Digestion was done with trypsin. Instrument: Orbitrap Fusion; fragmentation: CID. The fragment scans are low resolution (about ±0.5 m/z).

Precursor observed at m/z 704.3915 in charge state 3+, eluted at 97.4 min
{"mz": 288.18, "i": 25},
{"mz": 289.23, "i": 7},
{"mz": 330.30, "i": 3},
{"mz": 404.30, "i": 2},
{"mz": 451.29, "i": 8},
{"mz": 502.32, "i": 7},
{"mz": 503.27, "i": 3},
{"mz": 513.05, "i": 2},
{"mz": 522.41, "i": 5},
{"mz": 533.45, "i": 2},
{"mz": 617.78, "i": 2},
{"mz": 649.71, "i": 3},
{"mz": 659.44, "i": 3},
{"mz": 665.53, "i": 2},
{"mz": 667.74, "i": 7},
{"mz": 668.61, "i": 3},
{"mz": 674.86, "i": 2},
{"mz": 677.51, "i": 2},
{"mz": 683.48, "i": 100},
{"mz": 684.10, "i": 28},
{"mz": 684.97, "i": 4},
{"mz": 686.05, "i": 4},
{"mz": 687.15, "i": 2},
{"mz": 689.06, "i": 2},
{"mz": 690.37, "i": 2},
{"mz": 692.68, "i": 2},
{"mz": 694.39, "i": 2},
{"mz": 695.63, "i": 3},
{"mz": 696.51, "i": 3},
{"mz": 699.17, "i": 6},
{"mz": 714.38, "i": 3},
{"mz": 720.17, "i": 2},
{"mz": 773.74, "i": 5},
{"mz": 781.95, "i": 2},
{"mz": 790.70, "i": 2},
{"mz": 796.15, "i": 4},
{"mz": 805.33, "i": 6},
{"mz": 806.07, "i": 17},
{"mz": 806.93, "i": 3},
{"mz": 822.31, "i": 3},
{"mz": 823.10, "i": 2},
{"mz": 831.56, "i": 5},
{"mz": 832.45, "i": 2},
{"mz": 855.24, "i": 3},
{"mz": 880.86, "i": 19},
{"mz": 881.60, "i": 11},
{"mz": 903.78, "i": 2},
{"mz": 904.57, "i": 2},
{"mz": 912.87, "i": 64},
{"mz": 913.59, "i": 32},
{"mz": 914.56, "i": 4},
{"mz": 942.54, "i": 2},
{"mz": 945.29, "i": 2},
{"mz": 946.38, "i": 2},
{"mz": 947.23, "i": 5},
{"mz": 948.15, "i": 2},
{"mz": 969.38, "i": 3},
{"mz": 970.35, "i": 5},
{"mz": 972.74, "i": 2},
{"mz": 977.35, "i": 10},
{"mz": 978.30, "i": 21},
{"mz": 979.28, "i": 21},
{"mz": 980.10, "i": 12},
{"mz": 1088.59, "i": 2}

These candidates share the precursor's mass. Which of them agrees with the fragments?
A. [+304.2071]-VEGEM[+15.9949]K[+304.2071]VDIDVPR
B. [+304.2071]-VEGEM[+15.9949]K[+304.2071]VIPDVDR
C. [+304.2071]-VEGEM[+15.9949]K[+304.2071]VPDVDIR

Pick C, [+304.2071]-VEGEM[+15.9949]K[+304.2071]VPDVDIR.

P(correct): 99%
Annotation: {"y2+ +IR": 288.18, "y4+ +VD": 502.32, "y6+ +PD": 714.38, "b1+ +[+304.2071]-V": 404.30, "b2+ +E": 533.45, "b11++": 912.87, "y4+ isotope": 503.27}